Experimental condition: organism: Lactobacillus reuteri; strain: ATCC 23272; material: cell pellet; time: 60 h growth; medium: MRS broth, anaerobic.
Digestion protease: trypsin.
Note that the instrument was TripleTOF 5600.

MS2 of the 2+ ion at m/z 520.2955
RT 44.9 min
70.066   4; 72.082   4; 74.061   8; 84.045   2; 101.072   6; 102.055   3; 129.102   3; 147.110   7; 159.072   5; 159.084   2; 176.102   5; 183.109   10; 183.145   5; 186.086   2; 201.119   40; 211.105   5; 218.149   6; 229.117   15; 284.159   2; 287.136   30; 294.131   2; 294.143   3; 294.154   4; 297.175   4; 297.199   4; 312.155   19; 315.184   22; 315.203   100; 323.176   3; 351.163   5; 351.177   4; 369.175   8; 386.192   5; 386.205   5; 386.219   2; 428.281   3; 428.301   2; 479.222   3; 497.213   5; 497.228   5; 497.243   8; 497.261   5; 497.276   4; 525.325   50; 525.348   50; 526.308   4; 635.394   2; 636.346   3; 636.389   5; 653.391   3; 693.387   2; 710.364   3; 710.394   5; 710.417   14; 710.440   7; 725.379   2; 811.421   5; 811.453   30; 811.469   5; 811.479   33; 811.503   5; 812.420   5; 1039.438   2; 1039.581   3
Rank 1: EVTGQPIPAK
Probability: 0.99
Chemical formula: C46H78N12O15
Monoisotopic mass: 1038.5710 Da
Precursor error: +5.3 ppm
Share of listed intensity explained: 57%
Bonds covered: 8 of 9
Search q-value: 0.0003
Protein's organism: Limosilactobacillus reuteri
Measured neutral mass: 1038.576 Da
Stretches of unproven order: E1-V2
Assigned peaks: 70.066 -> Imm-P | 72.082 -> Imm-V | 74.061 -> Imm-T | 84.045 -> Imm-E-H2O | 101.072 -> Imm-Q | 102.055 -> a1 | 129.102 -> y1-H2O | 147.110 -> y1 | 186.086 -> GQ internal | 201.119 -> a2 | 211.105 -> b2-H2O | 218.149 -> y2 | 229.117 -> b2 | 287.136 -> TGQ internal | 312.155 -> b3-H2O | 315.203 -> y3 | 369.175 -> b4-H2O | 386.205 -> VTGQ internal | 428.281 -> y4 | 497.228 -> b5-H2O | 525.348 -> y5 | 636.389 -> y6-NH3 | 653.391 -> y6 | 693.387 -> y7-NH3 | 710.417 -> y7 | 725.379 -> b7 | 811.469 -> y8 | 1039.581 -> precursor